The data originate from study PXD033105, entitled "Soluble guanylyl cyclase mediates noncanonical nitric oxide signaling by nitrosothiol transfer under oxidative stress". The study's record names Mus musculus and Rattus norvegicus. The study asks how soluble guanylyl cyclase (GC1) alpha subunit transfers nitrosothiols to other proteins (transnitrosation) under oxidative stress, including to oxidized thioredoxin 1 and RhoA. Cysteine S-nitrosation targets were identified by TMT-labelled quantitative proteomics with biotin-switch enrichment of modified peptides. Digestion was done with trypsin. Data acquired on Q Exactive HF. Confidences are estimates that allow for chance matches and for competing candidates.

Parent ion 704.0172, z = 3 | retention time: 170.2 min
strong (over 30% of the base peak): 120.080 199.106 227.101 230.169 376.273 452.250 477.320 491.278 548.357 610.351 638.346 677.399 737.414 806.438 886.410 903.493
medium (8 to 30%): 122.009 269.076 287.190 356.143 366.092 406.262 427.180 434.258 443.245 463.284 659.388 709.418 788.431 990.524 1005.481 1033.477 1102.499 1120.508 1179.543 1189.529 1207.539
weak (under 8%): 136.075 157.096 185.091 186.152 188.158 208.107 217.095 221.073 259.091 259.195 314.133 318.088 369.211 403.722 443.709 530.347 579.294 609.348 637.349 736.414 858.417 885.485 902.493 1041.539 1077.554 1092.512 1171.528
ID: [TMT6plex]-GFGFVC[Methylthio]FSSPEEATK[TMT6plex] (prob. 0.99)
Mods: a TMT 6/10/11-plex tag on the N-terminus, methylthio (MMTS) blocking on C6 and a TMT 6/10/11-plex tag on K15 | Calculated mass: 2109.0317 Da | Error: -0.9 ppm | Bond coverage: 14 of 14 | Observed mass: 2109.030 Da | Order not shown by the fragments: none
Peak labels: 737.414 = b5 | 120.080 = imm(F) | 638.346 = b4 | 610.351 = a4 | 903.493 = y6 | 477.320 = y2 | 886.410 = b6 | 491.278 = b3 | 548.357 = y3 | 230.169 = intact tag | 376.273 = y1 | 677.399 = y4 | 227.101 = internal PE | 806.438 = y5 | 199.106 = internal PE-CO | 452.250 = y6++ | 356.143 = internal PEE | 406.262 = a2 | 1207.539 = b9 | 1120.508 = b8 | 709.418 = a5 | 287.190 = b1 | 434.258 = b2 | 1033.477 = b7 | 1189.529 = b9-H2O | 659.388 = y4-H2O | 1102.499 = b8-H2O | 990.524 = y7 | 1005.481 = a7 | 443.245 = y6-H2O++ | 788.431 = y5-H2O | 1179.543 = a9 | 463.284 = a3 | 427.180 = internal PEEA | 1077.554 = y8 | 185.091 = internal SP | 259.195 = a1 | 885.485 = y6-H2O | 259.091 = internal EE | 1092.512 = a8 | 858.417 = a6 | 530.347 = y3-H2O | 403.722 = y5++ | 157.096 = internal SP-CO | 314.133 = internal SPE